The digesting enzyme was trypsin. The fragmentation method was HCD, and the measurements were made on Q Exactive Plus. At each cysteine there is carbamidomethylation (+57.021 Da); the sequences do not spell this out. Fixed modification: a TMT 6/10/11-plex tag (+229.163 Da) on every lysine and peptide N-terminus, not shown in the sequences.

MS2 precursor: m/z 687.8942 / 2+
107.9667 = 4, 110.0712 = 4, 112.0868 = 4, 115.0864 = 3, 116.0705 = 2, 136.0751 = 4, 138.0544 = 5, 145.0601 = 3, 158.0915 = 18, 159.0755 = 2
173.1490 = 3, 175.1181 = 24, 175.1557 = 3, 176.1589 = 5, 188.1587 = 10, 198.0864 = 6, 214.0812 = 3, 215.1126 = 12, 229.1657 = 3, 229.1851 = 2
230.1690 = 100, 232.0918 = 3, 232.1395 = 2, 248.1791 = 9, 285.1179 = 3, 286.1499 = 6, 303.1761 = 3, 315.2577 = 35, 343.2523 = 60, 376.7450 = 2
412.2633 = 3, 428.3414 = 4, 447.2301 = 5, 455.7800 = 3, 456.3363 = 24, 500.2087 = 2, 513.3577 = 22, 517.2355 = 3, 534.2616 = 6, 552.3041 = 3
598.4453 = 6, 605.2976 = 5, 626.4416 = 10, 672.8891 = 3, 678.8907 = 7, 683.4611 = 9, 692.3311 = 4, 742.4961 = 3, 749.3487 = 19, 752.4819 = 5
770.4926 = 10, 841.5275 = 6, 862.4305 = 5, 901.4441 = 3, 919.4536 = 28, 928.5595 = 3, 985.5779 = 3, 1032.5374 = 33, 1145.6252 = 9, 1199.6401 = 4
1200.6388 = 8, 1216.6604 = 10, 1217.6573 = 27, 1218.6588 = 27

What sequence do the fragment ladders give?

With m/z 687.8942 and charge 2+, the precursor has a neutral mass of 1373.774 Da.

y series, read from the C-terminus, beginning at water plus a proton (19.018):
y1 175.1181: +156.1003 = R
y2 232.1395: +57.0214 = G
y3 303.1761: +71.0366 = A
y5 447.2301: +144.0540 = possibly G + S
y6 534.2616: +87.0315 = S
y7 605.2976: +71.0360 = A
y8 692.3311: +87.0335 = S
y9 749.3487: +57.0176 = G
y10 862.4305: +113.0818 = L/I
y11 919.4536: +57.0231 = G
y12 1032.5374: +113.0838 = L/I
Going from the last y ion to the whole peptide (MH+): 342.24 = L/I with the terminal +229.16

b-ion ladder, read starting at the N-terminus, from a single proton (1.007):
b1 343.2523: +342.2450 = L/I with the terminal +229.16
b2 456.3363: +113.0840 = L/I
b3 513.3577: +57.0214 = G
b4 626.4416: +113.0839 = L/I
b5 683.4611: +57.0195 = G
b6 770.4926: +87.0315 = S
b7 841.5275: +71.0349 = A
b8 928.5595: +87.0320 = S
b9 985.5779: +57.0184 = G

Joining the ladders at b 985.5779 and y 303.1761: 87.03 = S

The matched sequence, LLGLGSASGSAGR, has a theoretical mass of 1373.783 Da. Caveat: nothing in these steps tells L from I.

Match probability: 99%
Peak identities:
175.1181 → y1
232.1395 → y2
303.1761 → y3
447.2301 → y5
534.2616 → y6
605.2976 → y7
692.3311 → y8
749.3487 → y9
862.4305 → y10
919.4536 → y11
1032.5374 → y12
343.2523 → b1
456.3363 → b2
513.3577 → b3
626.4416 → b4
683.4611 → b5
770.4926 → b6
841.5275 → b7
928.5595 → b8
985.5779 → b9
158.0915 → y1-NH3
215.1126 → y2-NH3
286.1499 → y3-NH3
517.2355 → y6-NH3
901.4441 → y11-H2O
752.4819 → b6-H2O
315.2577 → a1
428.3414 → a2
598.4453 → a4
742.4961 → a6
678.8907 → precursor-H2O^2
145.0601 → GS internal
159.0755 → SA internal
214.0812 → SGS-H2O internal
232.0918 → SGS internal
112.0868 → imm(R-NH3)
230.1690 → intact tag